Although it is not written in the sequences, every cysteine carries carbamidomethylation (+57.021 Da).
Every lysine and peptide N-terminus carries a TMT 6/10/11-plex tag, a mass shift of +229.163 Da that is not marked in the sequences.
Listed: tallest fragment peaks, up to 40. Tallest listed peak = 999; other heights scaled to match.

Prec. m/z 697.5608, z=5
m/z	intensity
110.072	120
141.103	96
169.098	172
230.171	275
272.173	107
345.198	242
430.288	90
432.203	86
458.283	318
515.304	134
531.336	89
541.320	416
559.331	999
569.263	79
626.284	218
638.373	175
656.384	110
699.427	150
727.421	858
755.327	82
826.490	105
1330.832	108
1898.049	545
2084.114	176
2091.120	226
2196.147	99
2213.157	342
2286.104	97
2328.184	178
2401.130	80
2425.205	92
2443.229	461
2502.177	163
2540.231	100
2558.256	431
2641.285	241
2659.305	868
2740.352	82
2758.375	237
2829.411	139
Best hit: DLTPAVTDNDEADKKAGQATEGHCPR 99%
Elemental formula: C137[13C]12H242N39[15N]3O51S
Theoretical neutral mass: 3482.7668 Da
Precursor mass error: +0.2 ppm
Bond coverage: 15 of 25
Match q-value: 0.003
Peaks accounted for:
| m/z | ion |
|---|---|
| 110.072 | imm(H) |
| 141.103 | internal PA-CO |
| 169.098 | internal PA |
| 230.171 | tag ion |
| 272.173 | y2 |
| 345.198 | b1 |
| 430.288 | a2 |
| 432.203 | y3 |
| 458.283 | b2 |
| 531.336 | a3 |
| 541.320 | b3-H2O |
| 559.331 | b3 |
| 569.263 | y4 |
| 626.284 | y5 |
| 638.373 | b4-H2O |
| 656.384 | b4 |
| 699.427 | a5 |
| 727.421 | b5 |
| 755.327 | y6 |
| 826.490 | b6 |
| 1898.049 | y13 |
| 2084.114 | y15 |
| 2196.147 | y16-NH3 |
| 2213.157 | y16 |
| 2328.184 | y17 |
| 2425.205 | y18-NH3 |
| 2540.231 | y19-NH3 |
| 2641.285 | y20-NH3 |
| 2740.352 | y21-NH3 |

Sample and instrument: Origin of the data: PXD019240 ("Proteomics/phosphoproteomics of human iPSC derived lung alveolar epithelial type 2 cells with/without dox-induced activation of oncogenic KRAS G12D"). Source organism: Homo sapiens. Sample details: strain: iPSC line with NKX2-1 GFP and SFTPC tdTomato reporters; material: iPSC-derived alveolar epithelial type 2 cells; genotype: doxycycline-inducible KRAS G12D in AAVS1; extract: whole proteome; tmt mix: doxycycline vs vehicle. Proteolysis was carried out with trypsin. The spectra were recorded on Q Exactive HF-X. Note that fragments of known charge are reported as if singly charged.